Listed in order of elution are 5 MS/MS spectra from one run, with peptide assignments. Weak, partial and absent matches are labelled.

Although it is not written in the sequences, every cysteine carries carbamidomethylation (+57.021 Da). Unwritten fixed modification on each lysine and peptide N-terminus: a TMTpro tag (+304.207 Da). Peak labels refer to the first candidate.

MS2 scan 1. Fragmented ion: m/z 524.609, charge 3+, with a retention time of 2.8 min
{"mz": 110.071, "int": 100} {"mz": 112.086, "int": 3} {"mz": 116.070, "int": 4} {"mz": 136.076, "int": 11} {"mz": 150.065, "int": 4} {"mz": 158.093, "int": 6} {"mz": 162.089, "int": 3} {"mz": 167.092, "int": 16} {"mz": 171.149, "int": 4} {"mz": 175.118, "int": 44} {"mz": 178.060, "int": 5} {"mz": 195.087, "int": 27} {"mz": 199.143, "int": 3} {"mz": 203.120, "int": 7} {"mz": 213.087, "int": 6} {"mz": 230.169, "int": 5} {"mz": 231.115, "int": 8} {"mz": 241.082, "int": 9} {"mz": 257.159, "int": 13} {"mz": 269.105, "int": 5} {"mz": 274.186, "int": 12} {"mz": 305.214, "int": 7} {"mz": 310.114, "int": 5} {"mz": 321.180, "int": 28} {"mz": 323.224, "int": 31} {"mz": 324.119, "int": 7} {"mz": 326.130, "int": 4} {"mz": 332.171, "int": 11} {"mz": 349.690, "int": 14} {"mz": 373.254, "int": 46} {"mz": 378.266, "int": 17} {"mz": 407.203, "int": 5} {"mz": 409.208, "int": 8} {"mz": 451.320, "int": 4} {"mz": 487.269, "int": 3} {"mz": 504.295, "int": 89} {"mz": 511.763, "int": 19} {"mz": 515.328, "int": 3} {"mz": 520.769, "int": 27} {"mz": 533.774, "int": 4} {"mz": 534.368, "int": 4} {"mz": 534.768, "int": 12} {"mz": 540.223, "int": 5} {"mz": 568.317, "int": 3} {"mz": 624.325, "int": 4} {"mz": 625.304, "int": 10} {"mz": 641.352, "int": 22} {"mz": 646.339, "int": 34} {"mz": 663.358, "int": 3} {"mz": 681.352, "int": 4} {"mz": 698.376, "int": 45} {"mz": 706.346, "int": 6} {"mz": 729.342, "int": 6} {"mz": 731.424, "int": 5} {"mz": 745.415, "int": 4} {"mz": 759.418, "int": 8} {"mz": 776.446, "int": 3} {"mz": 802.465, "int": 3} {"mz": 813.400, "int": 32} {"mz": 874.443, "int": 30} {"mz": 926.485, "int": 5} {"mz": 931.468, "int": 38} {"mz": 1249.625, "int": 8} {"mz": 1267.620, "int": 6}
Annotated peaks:
110.071,imm(H)
112.086,imm(R-NH3)
158.093,y1-NH3
167.092,internal-GH-CO
171.149,internal-VV-CO
175.118,y1
195.087,internal-GH
199.143,internal-VV
203.120,internal-MV-CO
231.115,internal-MV
257.159,y2-NH3
269.105,internal-HM
274.186,y2
305.214,tag ion
310.114,internal-DGH
321.180,y5 2+
349.690,y6 2+
373.254,y3
407.203,y7 2+
487.269,y4-NH3
504.295,y4
534.768,b7 2+
624.325,y5-NH3
641.352,y5
646.339,b3
681.352,y6-NH3
698.376,y6
731.424,a4
759.418,b4
813.400,y7
874.443,b5
926.485,y8
931.468,b6
Top hit: Q[Ammonia-loss]ETLDGHMVVR
ID confidence: 0.70
Not ruled out: none in contention

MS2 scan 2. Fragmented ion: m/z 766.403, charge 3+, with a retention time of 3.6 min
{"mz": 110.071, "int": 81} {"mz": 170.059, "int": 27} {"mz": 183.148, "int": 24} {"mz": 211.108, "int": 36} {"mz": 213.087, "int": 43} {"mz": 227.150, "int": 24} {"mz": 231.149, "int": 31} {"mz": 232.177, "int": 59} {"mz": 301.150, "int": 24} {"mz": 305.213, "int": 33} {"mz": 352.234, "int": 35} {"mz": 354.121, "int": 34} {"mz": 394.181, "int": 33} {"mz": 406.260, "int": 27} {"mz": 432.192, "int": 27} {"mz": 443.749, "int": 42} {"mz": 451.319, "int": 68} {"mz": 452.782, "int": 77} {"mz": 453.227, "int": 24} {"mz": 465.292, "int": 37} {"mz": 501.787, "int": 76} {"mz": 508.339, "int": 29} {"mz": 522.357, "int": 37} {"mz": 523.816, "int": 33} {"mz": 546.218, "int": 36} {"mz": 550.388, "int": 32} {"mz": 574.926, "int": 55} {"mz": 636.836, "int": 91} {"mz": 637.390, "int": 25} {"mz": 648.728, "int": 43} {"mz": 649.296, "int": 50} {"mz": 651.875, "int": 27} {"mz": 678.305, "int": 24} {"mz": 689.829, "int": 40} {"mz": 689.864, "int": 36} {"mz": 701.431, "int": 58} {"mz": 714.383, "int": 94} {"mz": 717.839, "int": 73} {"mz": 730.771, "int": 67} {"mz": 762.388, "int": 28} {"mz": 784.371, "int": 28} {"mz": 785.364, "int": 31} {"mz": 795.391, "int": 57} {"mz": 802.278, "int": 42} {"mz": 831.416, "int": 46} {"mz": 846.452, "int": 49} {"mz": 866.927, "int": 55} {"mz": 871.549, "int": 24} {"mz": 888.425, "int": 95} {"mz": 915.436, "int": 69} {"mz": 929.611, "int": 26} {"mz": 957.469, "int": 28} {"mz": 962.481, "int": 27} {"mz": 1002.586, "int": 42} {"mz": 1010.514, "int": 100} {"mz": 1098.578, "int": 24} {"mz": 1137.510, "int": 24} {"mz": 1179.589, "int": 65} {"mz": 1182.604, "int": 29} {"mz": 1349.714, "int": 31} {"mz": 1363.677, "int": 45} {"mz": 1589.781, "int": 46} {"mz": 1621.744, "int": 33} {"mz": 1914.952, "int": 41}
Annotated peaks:
305.213,tag ion
451.319,y1
522.357,y2
637.390,y3
701.431,b4-NH3
795.391,b12 2+
888.425,b14 2+
915.436,b15-NH3 2+
1098.578,b8-NH3
1182.604,y8
1589.781,b12
Top hit: GTVRPANDFN[Deamidated]PDADAK
ID confidence: 0.30
Not ruled out: GTVRPAN[Deamidated]DFNPDADAK [0.10]
Localization is not certain.

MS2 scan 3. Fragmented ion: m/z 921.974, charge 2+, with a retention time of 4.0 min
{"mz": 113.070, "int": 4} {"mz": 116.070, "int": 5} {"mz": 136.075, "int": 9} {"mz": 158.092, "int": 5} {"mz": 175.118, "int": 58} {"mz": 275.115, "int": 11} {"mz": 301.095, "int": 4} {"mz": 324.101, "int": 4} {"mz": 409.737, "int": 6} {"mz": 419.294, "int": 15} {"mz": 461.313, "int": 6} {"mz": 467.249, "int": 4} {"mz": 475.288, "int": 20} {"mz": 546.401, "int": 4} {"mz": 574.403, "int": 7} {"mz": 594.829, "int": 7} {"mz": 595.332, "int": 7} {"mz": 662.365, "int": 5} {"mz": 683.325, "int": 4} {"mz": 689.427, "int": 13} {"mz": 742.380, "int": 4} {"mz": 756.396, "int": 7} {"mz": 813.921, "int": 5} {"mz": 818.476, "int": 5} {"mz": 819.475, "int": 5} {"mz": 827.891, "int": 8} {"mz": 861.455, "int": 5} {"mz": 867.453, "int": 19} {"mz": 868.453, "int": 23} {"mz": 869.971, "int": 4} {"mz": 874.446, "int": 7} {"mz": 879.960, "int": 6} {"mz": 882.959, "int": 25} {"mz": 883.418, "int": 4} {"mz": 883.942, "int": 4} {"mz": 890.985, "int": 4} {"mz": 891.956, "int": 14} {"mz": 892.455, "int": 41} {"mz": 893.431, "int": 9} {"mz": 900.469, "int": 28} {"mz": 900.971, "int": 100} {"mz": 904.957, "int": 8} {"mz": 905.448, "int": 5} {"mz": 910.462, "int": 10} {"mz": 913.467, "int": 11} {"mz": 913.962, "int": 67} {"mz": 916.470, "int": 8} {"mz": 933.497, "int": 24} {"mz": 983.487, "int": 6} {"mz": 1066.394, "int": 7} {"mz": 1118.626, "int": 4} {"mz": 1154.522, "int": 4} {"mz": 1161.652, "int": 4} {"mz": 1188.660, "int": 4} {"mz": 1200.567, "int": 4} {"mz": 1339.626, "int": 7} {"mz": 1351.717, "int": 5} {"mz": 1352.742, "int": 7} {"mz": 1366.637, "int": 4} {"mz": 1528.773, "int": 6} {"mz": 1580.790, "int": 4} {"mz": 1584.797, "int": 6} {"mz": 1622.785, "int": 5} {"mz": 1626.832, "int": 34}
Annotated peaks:
136.075,imm(Y)
158.092,y1-NH3
175.118,y1
461.313,b1
546.401,a2
574.403,b2
594.829,b8 2+
595.332,b8 2+ M+1
689.427,b3
818.476,b4
819.475,b4 M+1
892.455,y7-NH3
916.470,b5-NH3
933.497,b5
1188.660,b8
1351.717,b9
Top hit: RLDEDLAAYCRR as its M+1 isotope
ID confidence: 0.90
Not ruled out: none in contention

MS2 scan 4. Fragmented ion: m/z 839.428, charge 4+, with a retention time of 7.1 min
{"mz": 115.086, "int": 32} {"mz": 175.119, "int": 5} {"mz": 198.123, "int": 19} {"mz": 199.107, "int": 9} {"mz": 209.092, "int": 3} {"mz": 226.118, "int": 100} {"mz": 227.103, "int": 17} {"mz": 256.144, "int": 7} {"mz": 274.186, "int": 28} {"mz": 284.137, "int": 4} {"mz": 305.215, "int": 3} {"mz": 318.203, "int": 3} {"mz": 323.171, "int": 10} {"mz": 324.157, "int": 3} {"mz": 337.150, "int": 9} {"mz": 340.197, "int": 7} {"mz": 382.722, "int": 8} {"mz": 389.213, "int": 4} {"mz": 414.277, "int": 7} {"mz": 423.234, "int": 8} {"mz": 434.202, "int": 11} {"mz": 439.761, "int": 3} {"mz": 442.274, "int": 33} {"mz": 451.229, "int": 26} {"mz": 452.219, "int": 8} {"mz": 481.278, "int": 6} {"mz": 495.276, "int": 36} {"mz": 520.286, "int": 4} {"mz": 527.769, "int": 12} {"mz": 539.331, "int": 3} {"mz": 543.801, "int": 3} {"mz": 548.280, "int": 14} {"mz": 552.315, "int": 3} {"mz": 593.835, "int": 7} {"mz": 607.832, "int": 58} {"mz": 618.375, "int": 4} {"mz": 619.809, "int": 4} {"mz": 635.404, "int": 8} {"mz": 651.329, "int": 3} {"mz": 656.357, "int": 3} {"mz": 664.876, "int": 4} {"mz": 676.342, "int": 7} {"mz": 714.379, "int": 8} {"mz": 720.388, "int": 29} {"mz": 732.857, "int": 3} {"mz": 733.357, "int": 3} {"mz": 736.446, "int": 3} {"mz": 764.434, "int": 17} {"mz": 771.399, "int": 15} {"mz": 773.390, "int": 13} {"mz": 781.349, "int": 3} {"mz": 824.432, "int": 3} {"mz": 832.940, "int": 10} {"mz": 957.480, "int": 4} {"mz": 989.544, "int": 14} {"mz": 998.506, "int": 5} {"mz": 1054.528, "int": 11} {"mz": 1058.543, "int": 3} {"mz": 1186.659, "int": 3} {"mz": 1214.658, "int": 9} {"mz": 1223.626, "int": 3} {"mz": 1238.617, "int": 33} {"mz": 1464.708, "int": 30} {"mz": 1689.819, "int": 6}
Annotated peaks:
175.119,y1
198.123,internal-PQ-CO
199.107,internal-PE-CO
209.092,internal-PE-H2O
226.118,internal-PQ
227.103,internal-PE
256.144,internal-PW-CO
274.186,y2
284.137,internal-PW
305.215,tag ion
323.171,internal-PPQ
324.157,internal-PEP
382.722,b4 2+
389.213,y3
414.277,a1
442.274,b1
451.229,internal-PQPQ
495.276,b6 2+
527.769,y9 2+
539.331,b2
543.801,b7 2+
548.280,internal-PPQPQ
607.832,b8 2+
618.375,b3-H2O
619.809,y11 2+
656.357,b9 2+
676.342,internal-PQPQPQ
714.379,y6
720.388,b10 2+
732.857,y13 2+
733.357,y13 2+ M+1
736.446,a4
764.434,b4
771.399,y7
824.432,b12-NH3 2+
832.940,b12 2+
957.480,y8
989.544,b6
1054.528,y9
1058.543,b16 2+
1186.659,a8
1214.658,b8
1238.617,y11
1464.708,y13
1689.819,y15
Top hit: HPPQPQPQPQPQPQPEPSPWGPLDDVR as its M+1 isotope
ID confidence: 0.99
Not ruled out: none in contention

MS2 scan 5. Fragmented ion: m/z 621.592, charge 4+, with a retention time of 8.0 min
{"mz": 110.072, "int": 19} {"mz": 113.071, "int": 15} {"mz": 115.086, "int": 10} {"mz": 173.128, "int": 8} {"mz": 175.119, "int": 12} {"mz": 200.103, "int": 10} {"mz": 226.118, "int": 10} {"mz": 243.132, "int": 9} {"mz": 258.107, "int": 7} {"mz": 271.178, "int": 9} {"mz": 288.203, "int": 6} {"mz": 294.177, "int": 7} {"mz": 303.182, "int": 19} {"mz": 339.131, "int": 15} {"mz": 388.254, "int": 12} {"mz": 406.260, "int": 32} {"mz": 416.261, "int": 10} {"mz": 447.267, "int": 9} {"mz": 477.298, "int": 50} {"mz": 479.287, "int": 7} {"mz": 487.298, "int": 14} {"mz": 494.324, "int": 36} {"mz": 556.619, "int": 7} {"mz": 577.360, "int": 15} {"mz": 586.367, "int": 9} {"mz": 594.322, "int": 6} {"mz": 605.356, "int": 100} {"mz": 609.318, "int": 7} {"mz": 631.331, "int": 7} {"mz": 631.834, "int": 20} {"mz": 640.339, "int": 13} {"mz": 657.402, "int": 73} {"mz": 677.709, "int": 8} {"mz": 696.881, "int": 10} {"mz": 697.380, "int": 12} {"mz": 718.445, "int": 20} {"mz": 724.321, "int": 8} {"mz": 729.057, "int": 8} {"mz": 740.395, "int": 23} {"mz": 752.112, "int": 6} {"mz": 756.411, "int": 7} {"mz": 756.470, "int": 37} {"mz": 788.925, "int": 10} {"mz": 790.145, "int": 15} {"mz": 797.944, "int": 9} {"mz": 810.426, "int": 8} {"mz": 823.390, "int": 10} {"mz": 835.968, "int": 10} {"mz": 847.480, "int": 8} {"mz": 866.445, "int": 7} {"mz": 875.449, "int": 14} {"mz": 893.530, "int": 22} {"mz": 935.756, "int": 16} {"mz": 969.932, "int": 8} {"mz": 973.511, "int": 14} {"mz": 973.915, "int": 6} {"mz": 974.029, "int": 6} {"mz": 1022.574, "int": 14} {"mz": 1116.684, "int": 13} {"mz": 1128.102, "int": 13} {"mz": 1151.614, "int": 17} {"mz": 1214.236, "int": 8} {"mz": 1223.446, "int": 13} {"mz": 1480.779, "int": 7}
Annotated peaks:
110.072,imm(H)
175.119,y1
200.103,internal-AQ
243.132,internal-LE
258.107,internal-QE
271.178,y2-NH3
288.203,y2
406.260,b1
416.261,y3
447.267,y8 2+
477.298,b2
487.298,y4
577.360,a3
586.367,y5
605.356,b3
631.331,y11-H2O 2+
640.339,y11 2+
657.402,y6
696.881,y12 2+
697.380,y12 2+ M+1
718.445,b4
740.395,y13 2+
756.470,y7
810.426,y14-NH3 2+
847.480,b5
893.530,y8
1022.574,y9
1151.614,y10
Top hit: TAQLER[Deamidated]SLQEEHVAVAQLR
ID confidence: 0.99
Not ruled out: none in contention

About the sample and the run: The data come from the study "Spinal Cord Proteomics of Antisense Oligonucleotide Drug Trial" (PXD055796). The biological source of the sample is Homo sapiens. Sample details: run type: fraction series; material: spinal cord tissue; extract: high-pH reversed-phase peptide fraction; fraction: 57. Proteins were proteolysed with trypsin. Run on Orbitrap Astral, fragmented with HCD.